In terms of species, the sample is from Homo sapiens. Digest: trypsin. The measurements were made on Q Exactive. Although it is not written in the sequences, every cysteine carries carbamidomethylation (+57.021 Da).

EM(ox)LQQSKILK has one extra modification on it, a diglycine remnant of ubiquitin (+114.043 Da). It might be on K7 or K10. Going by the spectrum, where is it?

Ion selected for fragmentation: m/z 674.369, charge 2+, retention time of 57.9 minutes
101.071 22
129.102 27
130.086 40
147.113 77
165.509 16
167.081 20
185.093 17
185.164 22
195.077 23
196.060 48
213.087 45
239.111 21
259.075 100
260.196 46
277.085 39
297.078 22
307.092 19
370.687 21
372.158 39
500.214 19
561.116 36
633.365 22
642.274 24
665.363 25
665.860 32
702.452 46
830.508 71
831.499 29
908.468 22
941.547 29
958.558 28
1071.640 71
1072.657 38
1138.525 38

Site = K7; peptide = EM(ox)LQQSK(gg)ILK. For y1 at 147.113 and y2 at 260.196, K7 gives a match and placement on K10 gives none.

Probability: 0.99
Peak assignments: {"Q immonium": 101.071, "y1-18": 129.102, "y1-17": 130.086, "y1": 147.113, "b2-64": 213.087, "b2-18": 259.075, "y2": 260.196, "b2": 277.085, "b3-18": 372.158, "b4-18": 500.214, "precursor-18^2": 665.363, "precursor-17^2": 665.860, "y5": 702.452, "y6": 830.508, "y7-17": 941.547, "y7": 958.558, "y8": 1071.640}